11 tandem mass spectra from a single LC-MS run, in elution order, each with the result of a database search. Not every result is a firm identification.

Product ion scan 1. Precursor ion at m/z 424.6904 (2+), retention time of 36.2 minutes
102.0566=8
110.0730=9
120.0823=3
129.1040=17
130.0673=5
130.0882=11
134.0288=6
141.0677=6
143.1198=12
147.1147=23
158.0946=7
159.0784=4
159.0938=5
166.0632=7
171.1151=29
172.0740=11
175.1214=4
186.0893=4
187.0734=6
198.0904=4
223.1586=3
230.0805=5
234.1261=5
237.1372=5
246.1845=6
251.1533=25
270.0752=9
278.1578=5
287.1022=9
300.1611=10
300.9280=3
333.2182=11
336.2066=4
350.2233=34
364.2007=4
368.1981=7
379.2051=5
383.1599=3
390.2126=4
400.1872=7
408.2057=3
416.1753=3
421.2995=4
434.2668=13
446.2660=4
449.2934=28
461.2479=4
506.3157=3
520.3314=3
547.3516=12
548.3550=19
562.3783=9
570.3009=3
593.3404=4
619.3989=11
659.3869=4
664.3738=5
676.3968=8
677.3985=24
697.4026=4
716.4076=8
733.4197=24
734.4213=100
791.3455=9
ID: GED(-18.01)WTMK, 35%
Precursor neutral mass: 847.366 Da
Identified fragments: 102.0566 = imm(E), 129.1040 = y1-H2O, 130.0882 = y1-NH3, 147.1147 = y1, 159.0784 = a2, 159.0938 = imm(W), 187.0734 = b2, 278.1578 = y2, 379.2051 = y3, 416.1753 = parent-NH3^2, 791.3455 = y6

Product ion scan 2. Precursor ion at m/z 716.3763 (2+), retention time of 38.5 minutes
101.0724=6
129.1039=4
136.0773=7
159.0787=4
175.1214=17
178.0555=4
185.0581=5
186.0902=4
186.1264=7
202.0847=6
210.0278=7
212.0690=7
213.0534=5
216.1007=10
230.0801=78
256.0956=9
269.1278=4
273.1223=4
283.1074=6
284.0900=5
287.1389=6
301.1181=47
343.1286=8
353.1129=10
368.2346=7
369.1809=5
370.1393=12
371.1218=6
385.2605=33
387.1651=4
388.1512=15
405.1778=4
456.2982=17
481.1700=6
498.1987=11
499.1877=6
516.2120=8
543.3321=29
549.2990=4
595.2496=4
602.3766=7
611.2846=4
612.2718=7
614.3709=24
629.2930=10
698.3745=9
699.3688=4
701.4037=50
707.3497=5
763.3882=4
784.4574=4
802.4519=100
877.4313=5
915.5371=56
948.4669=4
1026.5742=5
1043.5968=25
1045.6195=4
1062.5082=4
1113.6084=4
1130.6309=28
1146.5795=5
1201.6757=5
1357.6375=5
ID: DNASQLTSASAPIR isolated at M+1, 99%
Formula: C58H99N19O23
Precursor neutral mass: 1430.738 Da (M+1 peak)
Identified fragments: 101.0724 = imm(Q), 159.0787 = AS internal, 175.1214 = y1, 186.0902 = NA internal, 202.0847 = a2, 212.0690 = b2-H2O, 213.0534 = b2-NH3, 216.1007 = SQ internal, 230.0801 = b2, 269.1278 = ASQ-H2O internal, 273.1223 = a3, 283.1074 = b3-H2O, 284.0900 = b3-NH3, 287.1389 = ASQ internal, 301.1181 = b3, 368.2346 = y3-NH3, 370.1393 = b4-H2O, 371.1218 = b4-NH3, 385.2605 = y3, 388.1512 = b4, 456.2982 = y4, 498.1987 = b5-H2O, 499.1877 = b5-NH3, 516.2120 = b5, 543.3321 = y5, 611.2846 = b6-H2O, 612.2718 = b6-NH3, 614.3709 = y6, 629.2930 = b6, 701.4037 = y7, 802.4519 = y8, 915.5371 = y9, 1026.5742 = y10-NH3, 1043.5968 = y10, 1113.6084 = y11-NH3, 1130.6309 = y11, 1201.6757 = y12

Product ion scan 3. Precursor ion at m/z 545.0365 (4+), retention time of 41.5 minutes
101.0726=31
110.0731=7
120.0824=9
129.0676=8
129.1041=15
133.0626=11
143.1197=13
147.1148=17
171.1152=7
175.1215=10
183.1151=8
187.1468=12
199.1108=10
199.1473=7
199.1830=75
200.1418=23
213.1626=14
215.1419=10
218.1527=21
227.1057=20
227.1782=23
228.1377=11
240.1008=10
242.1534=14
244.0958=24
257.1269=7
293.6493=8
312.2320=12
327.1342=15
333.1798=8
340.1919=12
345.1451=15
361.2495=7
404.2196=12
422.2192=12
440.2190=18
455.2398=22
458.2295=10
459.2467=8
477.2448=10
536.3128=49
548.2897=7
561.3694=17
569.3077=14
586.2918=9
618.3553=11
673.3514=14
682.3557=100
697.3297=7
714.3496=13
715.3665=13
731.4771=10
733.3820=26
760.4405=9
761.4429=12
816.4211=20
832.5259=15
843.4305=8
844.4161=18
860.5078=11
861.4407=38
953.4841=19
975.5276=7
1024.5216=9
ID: DQTLQQVPELAHTQQHFR isolated at M+1, 99%
Formula: C94H146N30O30
Precursor neutral mass: 2176.117 Da (M+1 peak)
Identified fragments: 101.0726 = imm(Q), 110.0731 = imm(H), 120.0824 = imm(F), 175.1215 = y1, 244.0958 = b2, 327.1342 = b3-H2O, 340.1919 = PEL internal, 345.1451 = b3, 440.2190 = b4-H2O, 455.2398 = y11^3, 458.2295 = b4, 459.2467 = y3, 477.2448 = y7^2, 548.2897 = PELAH internal, 569.3077 = y9^2, 586.2918 = b5, 673.3514 = y11-H2O^2, 682.3557 = y11^2, 697.3297 = b6-NH3, 714.3496 = b6, 715.3665 = y5, 816.4211 = y6, 953.4841 = y7, 1024.5216 = y8

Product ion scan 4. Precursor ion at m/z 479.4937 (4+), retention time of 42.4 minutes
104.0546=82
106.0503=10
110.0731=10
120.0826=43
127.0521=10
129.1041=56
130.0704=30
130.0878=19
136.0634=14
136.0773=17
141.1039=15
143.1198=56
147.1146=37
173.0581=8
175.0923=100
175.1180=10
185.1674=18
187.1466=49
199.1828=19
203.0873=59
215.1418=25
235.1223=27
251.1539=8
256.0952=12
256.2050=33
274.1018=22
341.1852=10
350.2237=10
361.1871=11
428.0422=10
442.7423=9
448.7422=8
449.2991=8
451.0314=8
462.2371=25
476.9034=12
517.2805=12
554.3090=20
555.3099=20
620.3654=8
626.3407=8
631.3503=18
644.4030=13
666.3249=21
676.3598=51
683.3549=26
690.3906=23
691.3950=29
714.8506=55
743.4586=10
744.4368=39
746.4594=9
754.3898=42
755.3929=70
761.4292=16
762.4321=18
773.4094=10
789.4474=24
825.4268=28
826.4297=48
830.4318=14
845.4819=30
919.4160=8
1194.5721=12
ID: VGDTLPHFKLEDENGDK isolated at M+1, 90%
Formula: C83H128N22O30
Precursor neutral mass: 1913.946 Da (M+1 peak)
Identified fragments: 110.0731 = imm(H), 120.0826 = imm(F), 129.1041 = a2, 130.0878 = y1-NH3, 147.1146 = y1, 476.9034 = y12^3, 666.3249 = y11^2, 714.8506 = y12^2, 919.4160 = y8, 1194.5721 = y10

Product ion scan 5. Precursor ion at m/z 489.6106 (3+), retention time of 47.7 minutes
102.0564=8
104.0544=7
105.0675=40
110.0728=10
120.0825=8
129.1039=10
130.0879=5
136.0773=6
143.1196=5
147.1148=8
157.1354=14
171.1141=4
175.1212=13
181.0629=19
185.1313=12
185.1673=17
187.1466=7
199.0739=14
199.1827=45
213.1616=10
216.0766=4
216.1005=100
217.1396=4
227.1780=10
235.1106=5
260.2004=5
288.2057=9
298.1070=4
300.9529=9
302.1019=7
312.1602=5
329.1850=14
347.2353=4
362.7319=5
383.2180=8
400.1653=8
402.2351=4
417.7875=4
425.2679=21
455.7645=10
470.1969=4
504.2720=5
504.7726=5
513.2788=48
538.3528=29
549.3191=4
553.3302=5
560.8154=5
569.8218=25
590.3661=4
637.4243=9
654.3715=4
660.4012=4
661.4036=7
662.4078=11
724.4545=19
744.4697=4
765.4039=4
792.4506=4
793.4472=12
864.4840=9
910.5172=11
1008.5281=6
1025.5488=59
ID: SQIIN(+0.98)GESVLHLR, 90%
Formula: C63H107N19O21
Precursor neutral mass: 1465.810 Da
Identified fragments: 102.0564 = imm(E), 110.0728 = imm(H), 175.1212 = y1, 185.1673 = VL-CO internal, 199.0739 = b2-NH3, 199.1827 = II-CO internal, 213.1616 = VL internal, 216.1005 = b2, 227.1780 = II internal, 288.2057 = y2, 302.1019 = N(+0.98)GE internal, 312.1602 = b3-NH3, 329.1850 = b3, 362.7319 = y6^2, 425.2679 = y3, 455.7645 = y8^2, 504.2720 = y9-H2O^2, 504.7726 = y9-H2O^2+i, 513.2788 = y9^2, 538.3528 = y4, 560.8154 = y10-H2O^2, 569.8218 = y10^2, 637.4243 = y5, 724.4545 = y6, 910.5172 = y8, 1008.5281 = y9-NH3, 1025.5488 = y9

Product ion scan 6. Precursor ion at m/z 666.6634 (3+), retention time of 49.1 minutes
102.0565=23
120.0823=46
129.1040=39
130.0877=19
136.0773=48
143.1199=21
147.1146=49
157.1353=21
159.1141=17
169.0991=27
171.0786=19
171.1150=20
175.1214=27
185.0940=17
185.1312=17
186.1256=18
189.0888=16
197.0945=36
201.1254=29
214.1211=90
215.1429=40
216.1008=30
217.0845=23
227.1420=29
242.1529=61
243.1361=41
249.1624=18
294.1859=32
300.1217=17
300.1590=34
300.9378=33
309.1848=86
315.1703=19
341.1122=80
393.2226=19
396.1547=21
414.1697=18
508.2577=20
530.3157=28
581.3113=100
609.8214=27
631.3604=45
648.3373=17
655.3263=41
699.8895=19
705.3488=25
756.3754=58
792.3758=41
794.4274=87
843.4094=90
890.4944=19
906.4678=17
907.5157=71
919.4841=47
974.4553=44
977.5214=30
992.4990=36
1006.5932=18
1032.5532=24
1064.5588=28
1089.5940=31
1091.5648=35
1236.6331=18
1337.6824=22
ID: VNTSEETDDVLYTHVFK isolated at M+1, 99%
Formula: C88H133N21O32
Precursor neutral mass: 1996.968 Da (M+1 peak)
Identified fragments: 102.0565 = imm(E), 120.0823 = imm(F), 129.1040 = y1-H2O, 130.0877 = y1-NH3, 136.0773 = imm(Y), 147.1146 = y1, 186.1256 = a2, 197.0945 = b2-NH3, 214.1211 = b2, 294.1859 = y2, 315.1703 = b3, 530.3157 = y4, 609.8214 = y10-H2O^2, 631.3604 = y5, 794.4274 = y6, 890.4944 = y7-NH3, 907.5157 = y7, 1006.5932 = y8, 1236.6331 = y10, 1337.6824 = y11

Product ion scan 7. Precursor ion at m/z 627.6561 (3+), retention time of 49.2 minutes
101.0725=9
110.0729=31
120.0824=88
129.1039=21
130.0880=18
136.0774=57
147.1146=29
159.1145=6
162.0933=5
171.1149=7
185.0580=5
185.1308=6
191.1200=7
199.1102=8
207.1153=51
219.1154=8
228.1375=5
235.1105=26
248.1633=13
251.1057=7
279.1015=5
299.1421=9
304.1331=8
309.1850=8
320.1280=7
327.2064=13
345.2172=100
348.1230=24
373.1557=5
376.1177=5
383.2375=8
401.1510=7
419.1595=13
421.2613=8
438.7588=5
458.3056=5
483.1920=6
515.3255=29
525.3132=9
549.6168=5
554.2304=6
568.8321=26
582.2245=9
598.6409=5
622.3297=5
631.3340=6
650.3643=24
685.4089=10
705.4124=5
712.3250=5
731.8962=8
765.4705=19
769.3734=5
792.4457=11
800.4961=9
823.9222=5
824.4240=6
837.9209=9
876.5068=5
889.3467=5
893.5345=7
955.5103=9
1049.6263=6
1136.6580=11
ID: SFS(-18.01)DYYSGVQHIGIPTK, 45% or SFSD(-18.01)YYSGVQHIGIPTK, 40%
Localization is not certain.
Precursor neutral mass: 1879.946 Da
Identified fragments (first sequence): 101.0725 = imm(Q), 110.0729 = imm(H), 120.0824 = imm(F), 129.1039 = y1-H2O, 130.0880 = y1-NH3, 136.0774 = imm(Y), 147.1146 = y1, 171.1149 = IG internal, 185.0580 = S(-18.01)D internal, 199.1102 = PT internal, 207.1153 = a2, 228.1375 = VQ internal, 235.1105 = b2, 248.1633 = y2, 251.1057 = YS internal, 279.1015 = DY internal, 304.1331 = b3, 327.2064 = y3-H2O, 345.2172 = y3, 348.1230 = S(-18.01)DY internal, 383.2375 = y7^2, 401.1510 = b4-H2O, 419.1595 = b4, 421.2613 = HIGI internal, 438.7588 = y8-NH3^2, 458.3056 = y4, 515.3255 = y5, 525.3132 = y10^2, 549.6168 = y15^3, 554.2304 = a5, 568.8321 = y11^2, 582.2245 = b5, 598.6409 = y16^3, 650.3643 = y12^2, 712.3250 = b13^2, 731.8962 = y13^2, 765.4705 = y7, 823.9222 = y15^2, 824.4240 = y15^2+i, 876.5068 = y8-NH3, 889.3467 = b8, 893.5345 = y8, 1049.6263 = y10, 1136.6580 = y11

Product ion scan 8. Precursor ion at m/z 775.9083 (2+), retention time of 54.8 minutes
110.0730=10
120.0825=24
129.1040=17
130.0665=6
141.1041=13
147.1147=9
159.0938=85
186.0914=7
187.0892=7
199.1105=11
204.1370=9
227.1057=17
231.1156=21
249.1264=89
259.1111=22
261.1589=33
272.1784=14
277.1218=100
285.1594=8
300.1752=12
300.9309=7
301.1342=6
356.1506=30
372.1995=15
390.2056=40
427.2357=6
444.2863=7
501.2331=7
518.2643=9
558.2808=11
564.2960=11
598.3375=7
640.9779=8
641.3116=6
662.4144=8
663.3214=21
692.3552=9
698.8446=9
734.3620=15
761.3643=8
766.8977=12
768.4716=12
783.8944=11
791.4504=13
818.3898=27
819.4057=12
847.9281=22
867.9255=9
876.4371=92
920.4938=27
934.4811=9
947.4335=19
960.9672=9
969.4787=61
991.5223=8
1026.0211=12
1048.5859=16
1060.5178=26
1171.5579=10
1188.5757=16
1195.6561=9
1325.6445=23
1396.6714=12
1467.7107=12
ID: (+26.02)-EAEFKEELFNLR, 35%
Precursor neutral mass: 1549.802 Da
Identified fragments: 120.0825 = imm(F), 199.1105 = a2, 227.1057 = b2, 356.1506 = b3, 598.3375 = y9^2, 662.4144 = y5, 766.8977 = parent-H2O^2, 791.4504 = y6, 920.4938 = y7, 1048.5859 = y8, 1195.6561 = y9

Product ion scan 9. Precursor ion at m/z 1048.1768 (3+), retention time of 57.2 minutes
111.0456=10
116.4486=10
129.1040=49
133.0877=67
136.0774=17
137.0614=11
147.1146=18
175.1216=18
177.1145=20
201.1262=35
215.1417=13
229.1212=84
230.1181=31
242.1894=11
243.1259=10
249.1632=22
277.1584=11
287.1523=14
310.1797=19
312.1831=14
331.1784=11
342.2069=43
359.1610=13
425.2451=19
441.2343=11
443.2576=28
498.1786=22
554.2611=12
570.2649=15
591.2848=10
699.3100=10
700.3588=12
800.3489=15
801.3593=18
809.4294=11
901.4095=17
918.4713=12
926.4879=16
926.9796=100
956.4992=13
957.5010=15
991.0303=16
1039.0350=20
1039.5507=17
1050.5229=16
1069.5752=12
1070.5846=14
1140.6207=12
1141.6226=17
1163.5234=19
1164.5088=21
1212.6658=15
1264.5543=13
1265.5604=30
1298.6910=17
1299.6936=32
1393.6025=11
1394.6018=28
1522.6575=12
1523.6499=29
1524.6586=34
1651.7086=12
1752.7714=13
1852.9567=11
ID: IYENALLVEITEN(+0.98)DPSDQPTVNEMNHR, 35% or IYENALLVEITENDPSDQPTVNEMNHR isolated at M+1, 10%
Either deamidation, or the instrument picked a heavier isotope.
Precursor neutral mass: 3141.509 Da
Identified fragments (first sequence): 136.0774 = imm(Y), 175.1216 = y1, 249.1632 = a2, 277.1584 = b2, 312.1831 = y2, 591.2848 = b5, 800.3489 = y6, 1140.6207 = b10-H2O, 1141.6226 = b10-NH3, 1163.5234 = y20^2

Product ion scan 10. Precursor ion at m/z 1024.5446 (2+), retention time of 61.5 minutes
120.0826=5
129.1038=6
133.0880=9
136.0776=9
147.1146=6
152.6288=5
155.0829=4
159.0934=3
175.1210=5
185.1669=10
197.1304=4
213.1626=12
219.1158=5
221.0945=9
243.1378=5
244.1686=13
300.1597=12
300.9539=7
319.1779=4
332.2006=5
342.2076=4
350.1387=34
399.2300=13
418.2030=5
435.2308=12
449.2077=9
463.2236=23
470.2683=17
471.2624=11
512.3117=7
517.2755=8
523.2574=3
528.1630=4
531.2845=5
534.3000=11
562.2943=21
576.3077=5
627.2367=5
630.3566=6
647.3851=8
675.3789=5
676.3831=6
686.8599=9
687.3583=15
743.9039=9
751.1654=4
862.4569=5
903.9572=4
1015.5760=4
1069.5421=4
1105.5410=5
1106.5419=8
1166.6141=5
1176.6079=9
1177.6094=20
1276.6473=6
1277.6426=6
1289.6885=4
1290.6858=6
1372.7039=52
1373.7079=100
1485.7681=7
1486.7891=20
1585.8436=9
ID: YGEIVLPGIN(+0.98)EGEILMGSR, 45% or YGEIVLPGINEGEILMGSR isolated at M+1, 45%
Either deamidation, or the instrument picked a heavier isotope.
Precursor neutral mass: 2047.075 Da
Identified fragments (first sequence): 136.0776 = imm(Y), 175.1210 = y1, 221.0945 = b2, 300.1597 = GEI internal, 319.1779 = y3, 342.2076 = EIV internal, 350.1387 = b3, 399.2300 = GEIV internal, 435.2308 = a4, 463.2236 = b4, 534.3000 = a5, 562.2943 = b5, 647.3851 = a6, 675.3789 = b6, 676.3831 = y6, 862.4569 = y8, 1485.7681 = b14, 1585.8436 = y15

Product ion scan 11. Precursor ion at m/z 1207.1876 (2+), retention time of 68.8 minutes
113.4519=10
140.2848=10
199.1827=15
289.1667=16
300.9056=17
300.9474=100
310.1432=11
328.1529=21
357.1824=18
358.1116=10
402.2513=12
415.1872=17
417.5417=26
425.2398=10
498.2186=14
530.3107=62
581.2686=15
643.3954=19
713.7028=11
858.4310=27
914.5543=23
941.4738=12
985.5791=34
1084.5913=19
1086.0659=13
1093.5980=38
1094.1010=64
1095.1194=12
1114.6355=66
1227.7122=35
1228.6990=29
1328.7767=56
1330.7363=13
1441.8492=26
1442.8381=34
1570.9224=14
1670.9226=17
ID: LIPTESTTQLTIEASALLGAINR isolated at M+1, 99%
Formula: C105H182N28O36
Precursor neutral mass: 2412.361 Da (M+1 peak)
Identified fragments: 199.1827 = a2, 289.1667 = y2, 310.1432 = PTE-H2O internal, 328.1529 = PTE internal, 402.2513 = y3, 415.1872 = PTES internal, 530.3107 = y5, 643.3954 = y6, 914.5543 = y9, 985.5791 = y10, 1084.5913 = b10, 1093.5980 = y21^2, 1094.1010 = y21^2+i, 1114.6355 = y11, 1227.7122 = y12, 1328.7767 = y13, 1441.8492 = y14

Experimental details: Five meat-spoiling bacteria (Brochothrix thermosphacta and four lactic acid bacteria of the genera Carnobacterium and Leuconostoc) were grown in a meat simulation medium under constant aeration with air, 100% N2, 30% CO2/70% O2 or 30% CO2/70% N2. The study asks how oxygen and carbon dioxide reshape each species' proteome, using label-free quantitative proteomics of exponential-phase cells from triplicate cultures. Conditions of this sample: material: bacterial cells; medium: meat simulation medium; time: exponential growth phase. Digest: trypsin. Spectra were acquired by HCD fragmentation; the instrument was Q Exactive HF-X.